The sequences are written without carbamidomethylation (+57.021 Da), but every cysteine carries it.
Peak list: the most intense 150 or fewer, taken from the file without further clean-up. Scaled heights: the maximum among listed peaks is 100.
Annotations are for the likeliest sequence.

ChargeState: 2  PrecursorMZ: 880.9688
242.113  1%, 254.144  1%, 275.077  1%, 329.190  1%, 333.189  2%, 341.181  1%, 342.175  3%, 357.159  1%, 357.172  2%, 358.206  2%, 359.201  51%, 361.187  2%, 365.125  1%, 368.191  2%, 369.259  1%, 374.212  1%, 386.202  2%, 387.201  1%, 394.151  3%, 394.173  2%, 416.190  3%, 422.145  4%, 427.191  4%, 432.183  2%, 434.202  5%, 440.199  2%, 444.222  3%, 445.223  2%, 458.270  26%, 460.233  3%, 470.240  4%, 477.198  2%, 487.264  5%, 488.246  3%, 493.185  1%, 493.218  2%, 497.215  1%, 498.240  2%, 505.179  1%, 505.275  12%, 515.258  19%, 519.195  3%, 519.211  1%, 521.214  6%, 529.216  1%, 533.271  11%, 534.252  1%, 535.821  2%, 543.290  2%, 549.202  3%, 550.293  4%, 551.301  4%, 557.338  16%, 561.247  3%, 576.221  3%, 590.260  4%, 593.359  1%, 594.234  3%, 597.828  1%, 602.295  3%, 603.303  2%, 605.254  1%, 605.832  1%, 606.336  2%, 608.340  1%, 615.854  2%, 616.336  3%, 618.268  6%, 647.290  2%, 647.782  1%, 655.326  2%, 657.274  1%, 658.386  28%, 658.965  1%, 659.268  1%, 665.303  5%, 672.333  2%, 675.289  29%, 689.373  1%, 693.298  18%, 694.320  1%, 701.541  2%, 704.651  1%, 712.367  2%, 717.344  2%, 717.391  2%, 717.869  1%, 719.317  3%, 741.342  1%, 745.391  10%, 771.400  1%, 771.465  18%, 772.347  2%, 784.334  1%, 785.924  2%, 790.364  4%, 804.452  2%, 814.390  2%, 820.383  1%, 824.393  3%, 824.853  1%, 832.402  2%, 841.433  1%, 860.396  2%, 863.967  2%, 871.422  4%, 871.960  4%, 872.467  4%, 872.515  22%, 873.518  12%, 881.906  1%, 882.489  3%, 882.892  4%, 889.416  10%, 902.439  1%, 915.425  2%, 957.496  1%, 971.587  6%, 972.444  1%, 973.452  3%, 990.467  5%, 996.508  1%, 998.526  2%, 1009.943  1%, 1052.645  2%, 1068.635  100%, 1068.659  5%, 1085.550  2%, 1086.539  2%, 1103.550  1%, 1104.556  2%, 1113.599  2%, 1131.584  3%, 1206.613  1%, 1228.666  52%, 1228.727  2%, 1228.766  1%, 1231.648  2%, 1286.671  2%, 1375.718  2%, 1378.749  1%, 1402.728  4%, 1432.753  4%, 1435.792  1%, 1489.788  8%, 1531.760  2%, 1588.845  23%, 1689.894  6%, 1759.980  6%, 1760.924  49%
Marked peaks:
mz,ion
342.18,y3-NH3
357.16,int. CPV
358.21,a5
359.20,y3
361.19,int. VGGF
365.13,int. GFC
368.19,b5-H2O
386.20,b5
387.20,b5 isotope
422.15,int. GGFC
458.27,y4
505.28,a6
515.26,b6-H2O
533.27,b6
557.34,y5
605.83,y11-H2O^2
606.34,y11-H2O^2 isotope
658.39,y6
665.30,a7
675.29,b7-H2O
693.30,b7
745.39,y14^2
771.47,y7
772.35,b8-H2O
785.92,y15-H2O^2
871.96,precursor-H2O^2
872.47,precursor-H2O^2 isotope
872.52,y8
873.52,y8 isotope
889.42,b9
971.59,y9
990.47,b10
1068.64,y10
1085.55,b11-H2O
1103.55,b11
1228.67,y11
1402.73,b14
1432.75,y13
1489.79,y14
1588.85,y15
1689.89,y16
1760.92,precursor
Possible peptides:
- ATVGGFCPVTLTVVPSR (0.99)
PTMs: only the fixed ones
Formula: C78H129N21O23S
Monoisotopic mass: 1759.9291 Da
Error: -3.4 ppm
Intensity explained: 71%
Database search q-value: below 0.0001
Protein: Cell wall protein IFF6-like (LOC113085477, A0A6P6NQT2)
Residues: 30-46
Precursor neutral mass: 1759.923 Da

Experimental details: Peptides were produced with trypsin as the protease. Spectra from timsTOF Pro.